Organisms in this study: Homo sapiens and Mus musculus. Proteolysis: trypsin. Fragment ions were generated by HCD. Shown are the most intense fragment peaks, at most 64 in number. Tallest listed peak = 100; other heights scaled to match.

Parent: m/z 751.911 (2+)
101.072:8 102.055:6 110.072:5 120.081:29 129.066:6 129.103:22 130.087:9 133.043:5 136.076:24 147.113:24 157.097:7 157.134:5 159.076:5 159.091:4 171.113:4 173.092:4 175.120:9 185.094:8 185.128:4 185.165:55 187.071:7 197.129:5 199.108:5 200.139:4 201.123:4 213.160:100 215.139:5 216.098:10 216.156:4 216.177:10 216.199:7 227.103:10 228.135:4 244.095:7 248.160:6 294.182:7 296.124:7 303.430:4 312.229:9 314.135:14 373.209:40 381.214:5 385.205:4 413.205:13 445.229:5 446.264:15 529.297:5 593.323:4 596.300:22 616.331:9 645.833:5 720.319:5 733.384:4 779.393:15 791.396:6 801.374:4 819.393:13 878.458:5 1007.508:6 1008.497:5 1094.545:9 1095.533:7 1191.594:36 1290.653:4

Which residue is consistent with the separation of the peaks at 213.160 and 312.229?
Gap 99.069: valine (V), residue mass 99.068.

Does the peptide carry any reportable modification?
No modifications to list.

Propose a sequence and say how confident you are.
VLVPSEVYSGVPEK
Reliability: 99%

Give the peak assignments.
mz,ion
102.055,immonium E
129.103,y1-H2O
130.087,y1-NH3
136.076,immonium Y
147.113,y1
157.097,internal GV
185.094,internal PS
185.165,a2
197.129,internal VP
199.108,internal PE-CO
213.160,b2
227.103,internal PE
296.124,internal PSE-H2O
312.229,b3
314.135,internal PSE
373.209,y3
413.205,internal VPSE
529.297,y5
596.300,y11^2
616.331,y6
645.833,y12^2
779.393,y7
878.458,y8
1007.508,y9
1094.545,y10
1191.594,y11
1290.653,y12

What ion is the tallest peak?
The ion at m/z 213.160 is b2, corresponding to the first 2 residues (VL), charge 1+.

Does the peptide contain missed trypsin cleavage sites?
No, none.

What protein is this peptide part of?
Pregnancy zone protein (Pzp, Q61838, Mus musculus), residues 33 to 46 (other genes whose proteins hold it: 1).